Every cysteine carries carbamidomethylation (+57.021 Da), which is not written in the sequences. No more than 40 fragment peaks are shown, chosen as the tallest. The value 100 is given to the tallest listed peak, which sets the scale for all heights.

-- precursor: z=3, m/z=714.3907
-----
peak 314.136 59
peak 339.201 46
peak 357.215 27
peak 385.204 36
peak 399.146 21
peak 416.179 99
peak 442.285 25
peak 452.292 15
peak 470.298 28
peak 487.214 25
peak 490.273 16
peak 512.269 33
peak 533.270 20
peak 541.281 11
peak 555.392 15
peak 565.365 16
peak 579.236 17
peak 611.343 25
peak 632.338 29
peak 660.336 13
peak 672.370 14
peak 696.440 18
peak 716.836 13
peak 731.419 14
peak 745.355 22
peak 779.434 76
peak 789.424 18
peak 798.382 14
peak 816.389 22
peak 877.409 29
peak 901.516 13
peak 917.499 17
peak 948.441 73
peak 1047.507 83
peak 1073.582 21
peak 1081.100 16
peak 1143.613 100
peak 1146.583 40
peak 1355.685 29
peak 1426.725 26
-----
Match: GVSLLLPTDVVVADKFAPDAN - 90%
Mods: none | Chemical formula: C97H157N23O31 | Calculated monoisotopic mass: 2140.1416 Da | Precursor mass error: +4.1 ppm | Bonds covered: 8 of 20 | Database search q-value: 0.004 | Protein match: Phosphoglycerate kinase 1, chloroplastic (PGK1, Q9LD57) | Protein positions: 337-357 | Measured neutral mass: 2140.150 Da
Peak annotations: y4 (416.179); y5 (487.214); y8 (877.409); y9 (948.441); y10 (1047.507); y11 (1146.583); b4 (357.215); b5 (470.298); y7-NH3 (745.355); b4-H2O (339.201); b5-H2O (452.292); b6-H2O (565.365); internal PTD (314.136); internal PTDVV (512.269); internal PTDVVV (611.343)

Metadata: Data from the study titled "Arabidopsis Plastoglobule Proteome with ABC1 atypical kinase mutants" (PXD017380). The sample under study is from Arabidopsis thaliana. Conditions of this sample: strain: Col-0; time: 2.5 weeks growth; medium: soil, 16 hour photoperiod. Cleavage enzyme: trypsin. MS/MS acquired on Q Exactive.